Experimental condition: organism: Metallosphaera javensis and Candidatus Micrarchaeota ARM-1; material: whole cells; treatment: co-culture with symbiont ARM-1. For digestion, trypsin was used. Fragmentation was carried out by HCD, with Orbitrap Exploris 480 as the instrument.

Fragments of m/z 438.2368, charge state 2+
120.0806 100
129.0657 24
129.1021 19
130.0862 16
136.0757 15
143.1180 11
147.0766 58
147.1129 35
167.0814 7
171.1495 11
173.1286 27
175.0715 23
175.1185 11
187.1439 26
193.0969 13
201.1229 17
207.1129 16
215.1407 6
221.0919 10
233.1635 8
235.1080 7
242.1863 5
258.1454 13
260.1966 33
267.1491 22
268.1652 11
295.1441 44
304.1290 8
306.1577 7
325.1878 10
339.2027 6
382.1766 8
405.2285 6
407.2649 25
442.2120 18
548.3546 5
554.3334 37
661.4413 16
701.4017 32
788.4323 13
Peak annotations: y(1) at 147.1129 | y(2) at 260.1966 | y(3) at 407.2649 | y(4) at 554.3334 | y(5) at 701.4017 | y(6) at 788.4323 | b(2) at 175.0715 | y(1)-H2O at 129.1021 | y(1)-NH3 at 130.0862 | y(2)-H2O at 242.1863 | b(3)-H2O at 304.1290 | a(2) at 147.0766 | SF-CO internal at 207.1129 | SF internal at 235.1080 | FF-CO internal at 267.1491 | FF internal at 295.1441 | SFF internal at 382.1766 | FFF internal at 442.2120 | F immonium at 120.0806
Best match: SSFFFLK (very strong, 99%)
Modified residues: none
Formula: C45H62N8O10
Bonds covered: 6 of 6
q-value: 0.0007
Residues whose order the peaks leave open: none